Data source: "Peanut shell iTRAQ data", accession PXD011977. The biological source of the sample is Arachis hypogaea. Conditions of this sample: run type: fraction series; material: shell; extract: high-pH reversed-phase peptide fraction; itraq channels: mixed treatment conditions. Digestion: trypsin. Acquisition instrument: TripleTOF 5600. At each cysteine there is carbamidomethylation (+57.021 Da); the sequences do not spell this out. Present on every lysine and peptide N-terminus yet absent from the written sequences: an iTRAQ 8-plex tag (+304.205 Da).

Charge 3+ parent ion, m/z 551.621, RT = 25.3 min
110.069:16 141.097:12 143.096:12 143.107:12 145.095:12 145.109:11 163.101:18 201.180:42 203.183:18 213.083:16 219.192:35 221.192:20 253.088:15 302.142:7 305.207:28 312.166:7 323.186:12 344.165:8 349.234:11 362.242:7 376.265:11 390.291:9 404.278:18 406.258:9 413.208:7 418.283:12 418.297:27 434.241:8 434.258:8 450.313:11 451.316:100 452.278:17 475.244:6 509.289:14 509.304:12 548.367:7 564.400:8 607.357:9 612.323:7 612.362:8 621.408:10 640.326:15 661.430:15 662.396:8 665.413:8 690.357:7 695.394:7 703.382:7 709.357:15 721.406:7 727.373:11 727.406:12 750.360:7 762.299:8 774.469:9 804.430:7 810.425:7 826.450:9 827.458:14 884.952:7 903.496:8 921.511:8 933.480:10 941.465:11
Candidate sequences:
#1 FGMSVDNFK - 99%
Molecular formula: C61[13C]14H117N17[15N]2O20S | Backbone bonds with an ion: 6 of 8 | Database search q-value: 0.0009 | Order not shown by the fragments: M3-S4, N7-F8
Assignments:
110.069 16 n/a
141.097 12 n/a
143.096 12 n/a
143.107 12 n/a
145.095 12 n/a
145.109 11 n/a
163.101 18 n/a
201.180 42 n/a
203.183 18 n/a
213.083 16 n/a
219.192 35 n/a
221.192 20 n/a
253.088 15 n/a
302.142 7 n/a
305.207 28 n/a
312.166 7 n/a
323.186 12 n/a
344.165 8 n/a
349.234 11 n/a
362.242 7 n/a
376.265 11 n/a
390.291 9 n/a
404.278 18 n/a
406.258 9 n/a
413.208 7 n/a
418.283 12 n/a
418.297 27 n/a
434.241 8 n/a
434.258 8 n/a
450.313 11 n/a
451.316 100 y1
452.278 17 b1
475.244 6 n/a
509.289 14 n/a
509.304 12 b2
548.367 7 n/a
564.400 8 n/a
607.357 9 n/a
612.323 7 n/a
612.362 8 n/a
621.408 10 n/a
640.326 15 n/a
661.430 15 n/a
662.396 8 n/a
665.413 8 n/a
690.357 7 n/a
695.394 7 y3-17
703.382 7 n/a
709.357 15 b4-18
721.406 7 n/a
727.373 11 b4
727.406 12 n/a
750.360 7 n/a
762.299 8 n/a
774.469 9 n/a
804.430 7 n/a
810.425 7 y4-17
826.450 9 b5
827.458 14 y4
884.952 7 n/a
903.496 8 n/a
921.511 8 n/a
933.480 10 n/a
941.465 11 b6